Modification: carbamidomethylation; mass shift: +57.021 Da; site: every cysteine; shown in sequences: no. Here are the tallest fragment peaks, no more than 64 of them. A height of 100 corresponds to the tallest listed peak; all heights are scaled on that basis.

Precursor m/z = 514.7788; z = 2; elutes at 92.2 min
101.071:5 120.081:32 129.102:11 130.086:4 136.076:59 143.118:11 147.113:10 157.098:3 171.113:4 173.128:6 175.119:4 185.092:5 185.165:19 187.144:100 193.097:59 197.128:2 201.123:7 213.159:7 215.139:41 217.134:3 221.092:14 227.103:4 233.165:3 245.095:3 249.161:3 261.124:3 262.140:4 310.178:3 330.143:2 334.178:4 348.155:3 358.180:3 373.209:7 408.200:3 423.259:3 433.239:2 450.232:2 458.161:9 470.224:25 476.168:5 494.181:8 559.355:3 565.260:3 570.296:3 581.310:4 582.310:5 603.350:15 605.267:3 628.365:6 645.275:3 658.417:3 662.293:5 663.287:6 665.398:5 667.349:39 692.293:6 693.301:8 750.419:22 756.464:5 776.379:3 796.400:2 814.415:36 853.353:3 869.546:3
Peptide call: TLFPM[Oxidation]LYK
Est. probability: 99%
Elemental formula: C50H77N9O12S | Precursor error: +1.8 ppm | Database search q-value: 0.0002 | Measured neutral mass: 1027.543 Da | Order taken from the database: T1-L2
Ion assignments: F immonium (120.081), y(1)-H2O (129.102), y(1)-NH3 (130.086), Y immonium (136.076), y(1) (147.113), a(2) (187.144), b(2)-H2O (197.128), b(2) (215.139), int PM[Oxidation] (245.095), int M[Oxidation]L (261.124), y(2) (310.178), y(5)++ (334.178), int PM[Oxidation]L (358.180), y(3) (423.259), y(4) (570.296), y(5)-CH4SO (603.350), y(5) (667.349), y(6)-CH4SO (750.419), y(6) (814.415)

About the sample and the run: Cleaved with trypsin. Measured on Orbitrap Exploris 480 (HCD).